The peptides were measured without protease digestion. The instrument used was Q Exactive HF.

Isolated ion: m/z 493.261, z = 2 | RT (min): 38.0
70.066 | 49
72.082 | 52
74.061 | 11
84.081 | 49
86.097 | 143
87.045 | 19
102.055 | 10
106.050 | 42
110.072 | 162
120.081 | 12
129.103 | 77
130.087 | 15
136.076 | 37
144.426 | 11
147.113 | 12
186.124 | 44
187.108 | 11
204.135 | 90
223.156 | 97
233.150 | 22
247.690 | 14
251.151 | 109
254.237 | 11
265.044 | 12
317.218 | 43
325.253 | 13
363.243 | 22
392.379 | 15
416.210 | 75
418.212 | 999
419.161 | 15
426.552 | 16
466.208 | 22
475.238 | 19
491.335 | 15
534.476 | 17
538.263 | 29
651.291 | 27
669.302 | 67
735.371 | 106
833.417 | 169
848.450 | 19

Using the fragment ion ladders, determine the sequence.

Neutral precursor mass: 984.507 Da, from m/z 493.261 at charge 2+.

Here is the y series, read from the C-terminus and starting from water plus a proton (19.018):
y1 147.113: +128.095 = K
y2 204.135: +57.022 = G
y3 317.218: +113.083 = L/I
y? 735.371: +418.153 = a gap of unknown composition
y? 848.450: +113.079 = L/I
Last y ion to whole peptide (MH+): 137.06 = H

b series from the N-terminal end, starting value H+ (1.007):
b2 251.151: +250.144 = maybe H + L/I; order not shown
b? 538.263: +287.112 = maybe T + W; order not shown
b? 669.302: +131.039 = M
Subtracting water and the last b ion from MH+: 298.20 = a gap of unknown composition

The steps fix HL[287.112]MLGK, where a mass stands for residues that they leave open. Leu and Ile weigh the same, so both are written L.

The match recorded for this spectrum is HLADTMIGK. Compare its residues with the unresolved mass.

- ADT: calculated 287.112, observed 287.112
Whole peptide: calculated 984.506 Da, measured 984.507.

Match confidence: near certain, 99%
Fragment ions: [(74.061, "immonium T"), (84.081, "immonium K-17"), (86.097, "immonium L/I"), (110.072, "immonium H"), (129.103, "y1-18"), (130.087, "y1-17"), (147.113, "y1"), (186.124, "y2-18"), (187.108, "y2-17"), (204.135, "y2"), (223.156, "a2"), (251.151, "b2"), (317.218, "y3"), (419.161, "int. ADTM"), (538.263, "b5"), (651.291, "b6-18"), (669.302, "b6"), (735.371, "y7"), (848.450, "y8")]